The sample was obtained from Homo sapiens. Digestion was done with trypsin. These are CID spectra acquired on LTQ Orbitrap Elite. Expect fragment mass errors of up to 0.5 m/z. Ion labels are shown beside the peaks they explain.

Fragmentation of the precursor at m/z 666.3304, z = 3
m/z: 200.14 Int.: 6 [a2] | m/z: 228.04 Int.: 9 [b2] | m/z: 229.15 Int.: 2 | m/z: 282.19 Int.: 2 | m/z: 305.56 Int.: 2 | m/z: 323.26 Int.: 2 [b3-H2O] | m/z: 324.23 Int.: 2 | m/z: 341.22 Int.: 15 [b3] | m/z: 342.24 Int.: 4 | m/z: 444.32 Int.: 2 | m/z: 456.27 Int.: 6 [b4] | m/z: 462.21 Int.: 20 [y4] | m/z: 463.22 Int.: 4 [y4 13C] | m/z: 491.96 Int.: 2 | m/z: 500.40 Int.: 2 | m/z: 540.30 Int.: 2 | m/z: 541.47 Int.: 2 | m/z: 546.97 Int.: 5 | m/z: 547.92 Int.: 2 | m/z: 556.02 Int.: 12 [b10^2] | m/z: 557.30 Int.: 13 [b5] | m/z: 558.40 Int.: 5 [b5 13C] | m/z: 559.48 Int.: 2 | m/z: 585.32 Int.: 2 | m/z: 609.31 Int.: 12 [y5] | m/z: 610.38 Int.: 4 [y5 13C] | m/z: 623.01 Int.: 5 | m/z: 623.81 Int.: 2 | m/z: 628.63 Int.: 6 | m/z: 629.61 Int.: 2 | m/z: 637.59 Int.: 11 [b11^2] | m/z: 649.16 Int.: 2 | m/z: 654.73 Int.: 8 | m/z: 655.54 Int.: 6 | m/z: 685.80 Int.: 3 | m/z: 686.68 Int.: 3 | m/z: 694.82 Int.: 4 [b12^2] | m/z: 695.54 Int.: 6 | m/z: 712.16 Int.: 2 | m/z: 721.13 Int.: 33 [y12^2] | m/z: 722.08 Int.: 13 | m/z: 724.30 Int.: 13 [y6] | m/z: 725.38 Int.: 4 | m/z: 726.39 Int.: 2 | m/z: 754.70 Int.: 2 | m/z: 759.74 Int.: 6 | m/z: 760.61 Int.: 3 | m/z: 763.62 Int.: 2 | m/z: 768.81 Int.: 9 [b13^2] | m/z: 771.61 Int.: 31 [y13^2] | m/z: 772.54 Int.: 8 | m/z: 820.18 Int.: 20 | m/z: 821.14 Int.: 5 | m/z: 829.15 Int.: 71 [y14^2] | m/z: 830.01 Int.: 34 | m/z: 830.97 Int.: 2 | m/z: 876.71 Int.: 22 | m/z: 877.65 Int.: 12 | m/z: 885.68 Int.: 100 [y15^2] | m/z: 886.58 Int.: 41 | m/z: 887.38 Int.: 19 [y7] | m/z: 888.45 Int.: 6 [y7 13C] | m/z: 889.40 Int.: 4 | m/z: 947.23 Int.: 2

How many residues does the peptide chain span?
Length: 17 residues.

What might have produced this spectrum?
NLLDTPVKTQYDFPSCR
Assignment confidence: 99%
Competing matches: -

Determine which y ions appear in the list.
y4, y5, y6, y7, y12, y13, y14 and y15.

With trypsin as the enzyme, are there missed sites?
No cut occurred after K8, so the count is 1.

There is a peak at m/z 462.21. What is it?
Peak m/z 462.21 -> y4: the last 4 residues (PSCR), charge 1+.